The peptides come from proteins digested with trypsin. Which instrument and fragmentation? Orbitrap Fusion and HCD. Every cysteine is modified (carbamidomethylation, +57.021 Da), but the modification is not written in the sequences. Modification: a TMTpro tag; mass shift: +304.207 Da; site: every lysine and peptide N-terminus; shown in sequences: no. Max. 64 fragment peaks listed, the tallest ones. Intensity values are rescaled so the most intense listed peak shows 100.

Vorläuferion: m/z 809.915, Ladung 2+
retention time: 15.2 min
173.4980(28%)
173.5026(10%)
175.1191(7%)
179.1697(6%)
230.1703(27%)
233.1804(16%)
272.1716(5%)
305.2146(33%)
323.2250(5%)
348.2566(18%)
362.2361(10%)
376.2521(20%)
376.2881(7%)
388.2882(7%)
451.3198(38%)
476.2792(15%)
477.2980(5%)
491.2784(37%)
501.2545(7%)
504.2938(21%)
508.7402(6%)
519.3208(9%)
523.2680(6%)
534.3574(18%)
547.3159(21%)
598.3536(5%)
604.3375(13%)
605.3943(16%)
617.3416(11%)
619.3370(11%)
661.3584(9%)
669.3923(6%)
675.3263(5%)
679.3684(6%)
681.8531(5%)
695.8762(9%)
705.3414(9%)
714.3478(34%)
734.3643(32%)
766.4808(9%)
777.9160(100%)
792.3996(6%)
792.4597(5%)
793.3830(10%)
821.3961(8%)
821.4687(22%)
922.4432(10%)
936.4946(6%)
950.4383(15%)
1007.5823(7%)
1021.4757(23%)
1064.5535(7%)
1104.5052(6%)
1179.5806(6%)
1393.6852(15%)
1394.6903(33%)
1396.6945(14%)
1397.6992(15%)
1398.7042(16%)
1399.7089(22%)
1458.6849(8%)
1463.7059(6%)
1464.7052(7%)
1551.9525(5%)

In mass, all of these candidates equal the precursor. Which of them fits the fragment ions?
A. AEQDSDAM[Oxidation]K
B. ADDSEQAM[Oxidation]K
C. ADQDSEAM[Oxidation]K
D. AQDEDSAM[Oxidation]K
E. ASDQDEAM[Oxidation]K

The answer is C. Matched b and y ions by option: 6 for A, 7 for B, 10 for C, 7 for D and 7 for E.

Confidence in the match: confident
Fragment matches:
- 777.9160: parent-CH4SO^2
- 451.3198: y1
- 491.2784: b2
- 305.2146: intact tag
- 734.3643: b4
- 1021.4757: b7
- 821.4687: y5-CH4SO
- 376.2521: b1
- 534.3574: y2-CH4SO
- 348.2566: a1
- 605.3943: y3-CH4SO
- 950.4383: b6
- 619.3370: b3
- 922.4432: a6
- 821.3961: b5
- 1064.5535: y7-CH4SO
- 1104.5052: b8-CH4SO
- 669.3923: y3
- 936.4946: y6-CH4SO
- 1179.5806: y8-CH4SO
- 598.3536: y2